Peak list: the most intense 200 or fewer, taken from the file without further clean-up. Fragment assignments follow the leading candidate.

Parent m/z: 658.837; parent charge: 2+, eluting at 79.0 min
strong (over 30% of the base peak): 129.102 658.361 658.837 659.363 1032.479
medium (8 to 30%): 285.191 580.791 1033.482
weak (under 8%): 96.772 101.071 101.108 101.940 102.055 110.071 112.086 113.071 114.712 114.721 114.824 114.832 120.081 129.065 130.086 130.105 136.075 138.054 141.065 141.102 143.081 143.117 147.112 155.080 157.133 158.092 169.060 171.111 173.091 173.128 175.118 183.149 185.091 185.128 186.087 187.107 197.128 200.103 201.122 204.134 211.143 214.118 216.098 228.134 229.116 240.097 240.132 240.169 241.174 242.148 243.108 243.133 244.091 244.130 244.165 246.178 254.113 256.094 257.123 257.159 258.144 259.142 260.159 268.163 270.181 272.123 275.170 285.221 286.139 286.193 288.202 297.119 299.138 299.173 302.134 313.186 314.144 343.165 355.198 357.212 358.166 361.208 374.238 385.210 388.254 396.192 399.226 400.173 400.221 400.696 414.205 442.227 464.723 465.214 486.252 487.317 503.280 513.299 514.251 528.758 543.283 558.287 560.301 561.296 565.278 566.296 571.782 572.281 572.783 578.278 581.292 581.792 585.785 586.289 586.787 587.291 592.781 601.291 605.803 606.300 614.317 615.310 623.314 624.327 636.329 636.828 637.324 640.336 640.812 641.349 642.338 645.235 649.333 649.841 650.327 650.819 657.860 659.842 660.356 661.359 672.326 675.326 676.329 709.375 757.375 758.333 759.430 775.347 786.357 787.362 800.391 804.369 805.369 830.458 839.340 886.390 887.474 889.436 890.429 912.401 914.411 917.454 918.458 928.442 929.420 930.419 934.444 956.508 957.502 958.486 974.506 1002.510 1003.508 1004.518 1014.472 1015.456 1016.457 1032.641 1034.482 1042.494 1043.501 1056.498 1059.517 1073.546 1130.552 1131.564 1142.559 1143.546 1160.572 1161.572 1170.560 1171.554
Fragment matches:
y(1) +K	147.112
y(2) +Q	275.170
y(3) +L	388.254
y(4) +D	503.280
y(5) +G	560.301
y(6) +D	675.326
y(7) +E	804.369
y(8) +L	917.454
y(9) +D	1032.479
y(10) +K	1160.572
y(10)²⁺	580.791
b(2) +[+57.0215]-VK	285.191
b(3) +D	400.221
b(4) +L	513.299
b(5) +E	642.338
b(6) +D	757.375
b(8) +GD	929.420
b(8)²⁺	465.214
b(9) +L	1042.494
b(10) +Q	1170.560
b(10)²⁺	585.785
y(1)-NH3	130.086
y(2)-H2O	257.159
y(2)-NH3	258.144
y(4)-NH3	486.252
y(5)-NH3	543.283
y(7)-H2O	786.357
y(9)-H2O	1014.472
y(9)-NH3	1015.456
y(10)-H2O	1142.559
y(10)-NH3	1143.546
y(10)-H2O²⁺	571.782
y(10)-NH3²⁺	572.281
b(2)-NH3	268.163
b(5)-H2O	624.327
b(8)-NH3	912.401
a(1)	129.102
precursor-NH3²⁺	650.327
precursor²⁺	658.837
internal DL-CO	201.122
internal DL	229.116
internal LQ	242.148
internal LE	243.133
internal KD	244.130
internal GDL	286.139
internal KDL	357.212
imm Q	101.071
imm K	101.108
imm E	102.055
a(1)+i	130.105
b(2)+i	286.193
y(10)-NH3²⁺+i	572.783
y(10)²⁺+i	581.292
y(10)²⁺+2i	581.792
b(10)²⁺+i	586.289
b(10)²⁺+2i	586.787
b(10)²⁺+3i	587.291
y(6)+i	676.329
y(7)-H2O+i	787.362
y(7)+i	805.369
y(8)+i	918.458
b(8)+i	930.419
y(9)-NH3+i	1016.457
y(9)+i	1033.482
y(9)+2i	1034.482
b(9)+i	1043.501
y(10)+i	1161.572
b(10)+i	1171.554
Proposed sequence: [+57.0215]-VKDLEDGDLQK [about even]
Neutral mass: 1315.659 Da

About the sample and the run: Sample conditions: organism: Synechococcus; treatment: cyanophage infection. Enzyme used for proteolysis: trypsin. Spectra were recorded on Q Exactive using HCD fragmentation.